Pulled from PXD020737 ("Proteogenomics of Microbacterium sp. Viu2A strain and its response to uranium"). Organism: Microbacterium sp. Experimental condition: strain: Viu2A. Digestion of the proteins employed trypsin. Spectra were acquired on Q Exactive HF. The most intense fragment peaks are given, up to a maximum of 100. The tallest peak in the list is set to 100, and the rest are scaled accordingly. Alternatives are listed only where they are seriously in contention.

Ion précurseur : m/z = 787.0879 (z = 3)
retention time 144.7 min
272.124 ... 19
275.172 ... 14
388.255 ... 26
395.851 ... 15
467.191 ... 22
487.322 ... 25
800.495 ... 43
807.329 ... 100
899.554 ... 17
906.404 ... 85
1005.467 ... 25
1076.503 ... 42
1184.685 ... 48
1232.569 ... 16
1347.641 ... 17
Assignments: 275.17: y2, 388.26: y3, 487.32: y4, 800.50: y7, 899.55: y8, 1184.69: y11, 467.19: b4, 807.33: b7, 906.40: b8, 1005.47: b9, 1076.50: b10, 1232.57: b12, 1347.64: b13, 272.12: internal VGD
Candidate peptides: {"HDVDPNEVVAVGDLVEALVLQK": 0.99}
Modified residues: none; Theoretical neutral mass: 2358.2431 Da; Precursor error: -0.5 ppm; Share of listed intensity explained: 97%; Backbone bonds with an ion: 13 of 21; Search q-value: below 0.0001; From protein: 30S ribosomal protein S1 (rpsA, A0ACD4B9M4); Residues the ladder does not order: H1-D4, P5-E7, E16-L18, Q21-K22